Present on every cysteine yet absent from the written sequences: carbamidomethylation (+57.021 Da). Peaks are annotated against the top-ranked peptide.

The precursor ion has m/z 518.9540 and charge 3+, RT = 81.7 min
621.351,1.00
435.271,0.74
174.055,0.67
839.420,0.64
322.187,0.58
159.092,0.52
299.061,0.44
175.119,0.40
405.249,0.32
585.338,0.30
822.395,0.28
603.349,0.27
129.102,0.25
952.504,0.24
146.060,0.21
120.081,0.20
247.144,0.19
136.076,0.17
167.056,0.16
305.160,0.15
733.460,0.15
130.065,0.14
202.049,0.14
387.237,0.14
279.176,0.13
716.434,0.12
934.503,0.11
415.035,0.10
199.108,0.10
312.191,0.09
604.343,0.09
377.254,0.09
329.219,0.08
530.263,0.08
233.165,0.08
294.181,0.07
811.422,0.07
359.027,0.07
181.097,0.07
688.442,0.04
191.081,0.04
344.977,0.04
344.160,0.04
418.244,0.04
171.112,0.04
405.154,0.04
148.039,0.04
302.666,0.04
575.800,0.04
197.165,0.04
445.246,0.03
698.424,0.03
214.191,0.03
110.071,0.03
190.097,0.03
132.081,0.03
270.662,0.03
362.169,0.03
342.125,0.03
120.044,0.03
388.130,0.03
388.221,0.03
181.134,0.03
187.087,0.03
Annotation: [(120.081, "imm. F"), (136.076, "imm. Y"), (159.092, "imm. W"), (171.112, "int(PT-CO)"), (175.119, "y1"), (181.097, "int(PT-H2O)"), (199.108, "int(PT)"), (214.191, "a2"), (294.181, "int(PTI-H2O)"), (302.666, "y4-NH3++"), (305.160, "y2-NH3"), (312.191, "int(PTI)"), (322.187, "y2"), (344.160, "int(YPT-H2O)"), (362.169, "int(YPT)"), (377.254, "a3"), (387.237, "b3-H2O"), (388.221, "b3-NH3"), (405.154, "int(W[+31.9898]W)"), (405.249, "b3"), (418.244, "y3-NH3"), (435.271, "y3"), (530.263, "int(PTIW[+31.9898])"), (575.800, "y8++"), (585.338, "b5-H2O"), (603.349, "b5"), (621.351, "y4"), (688.442, "a6"), (698.424, "b6-H2O"), (716.434, "b6"), (822.395, "y5-NH3"), (839.420, "y5"), (934.503, "b7"), (952.504, "y6")]
Peptide candidates:
1) KIYPTIW[+31.9898]WLFR (confidence 0.90)
Modified residues: dioxidation on W7; Theoretical neutral mass: 1553.8395 Da; Precursor error: +0.4 ppm; Matched intensity: 67%; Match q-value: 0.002; Observed mass: 1553.840 Da

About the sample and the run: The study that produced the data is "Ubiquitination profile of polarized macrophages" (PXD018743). The sample material stems from Mus musculus. Urea lysis, DTT reduction, iodoacetamide alkylation, trypsin digestion, C18 desalting, K-ε-GG antibody enrichment (PTMScan); nanoLC on 30 cm C18 column, Q Exactive Plus data-dependent top 10, positive mode. The sample: material: macrophages; treatment: interleukin-4; extract: K-ε-GG ubiquitin remnant peptide enrichment. Protein digestion was performed with trypsin. The technique used to fragment the peptides was HCD.